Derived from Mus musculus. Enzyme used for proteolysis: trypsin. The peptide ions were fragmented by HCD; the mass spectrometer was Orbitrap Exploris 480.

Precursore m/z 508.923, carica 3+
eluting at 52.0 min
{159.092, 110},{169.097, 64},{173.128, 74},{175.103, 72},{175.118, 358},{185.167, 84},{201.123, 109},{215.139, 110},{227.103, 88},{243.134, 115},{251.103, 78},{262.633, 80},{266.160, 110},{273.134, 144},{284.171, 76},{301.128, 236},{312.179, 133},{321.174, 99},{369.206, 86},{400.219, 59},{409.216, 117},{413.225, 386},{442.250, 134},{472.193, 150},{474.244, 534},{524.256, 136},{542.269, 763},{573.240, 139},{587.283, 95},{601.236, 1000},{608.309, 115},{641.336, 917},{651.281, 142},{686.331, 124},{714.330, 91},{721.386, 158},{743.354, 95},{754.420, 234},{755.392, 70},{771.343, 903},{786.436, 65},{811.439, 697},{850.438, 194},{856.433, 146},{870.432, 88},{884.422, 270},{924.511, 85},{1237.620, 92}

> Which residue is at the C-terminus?
R, arginine.

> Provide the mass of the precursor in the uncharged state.
Evaluating 3 × (m/z − 1.00728) gives 1523.747 Da.

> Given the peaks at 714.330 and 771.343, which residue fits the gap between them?
The difference is 57.013, which corresponds to glycine (G), residue mass 57.021.

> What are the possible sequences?
#1 HYGGGEIGLVETHR | near certain, 99%

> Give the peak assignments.
y1 175.118, y2 312.179, y3 413.225, y4 542.269, y5 641.336, y5^2 321.174, y6 754.420, y7 811.439, y8 924.511, b2 301.128, b5 472.193, b6 601.236, b7 714.330, b8 771.343, b9 884.422, y4-18 524.256, y4-18^2 262.633, y6-17^2 369.206, a2 273.134, a6 573.240, a9 856.433, int EI-28 215.139, int EI 243.134

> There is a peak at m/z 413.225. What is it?
The signal at m/z 413.225 corresponds to y3, namely the last 3 residues (THR), charge 1+.

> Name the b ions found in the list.
b2, b5, b6, b7, b8 and b9.

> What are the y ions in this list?
y1, y2, y3, y4, y5, y6, y7 and y8.

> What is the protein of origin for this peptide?
CMRF35-like molecule 3 (Cd300ld3, Q6SJQ5), residues 217 to 230 (not unique: other genes encoding it, 1).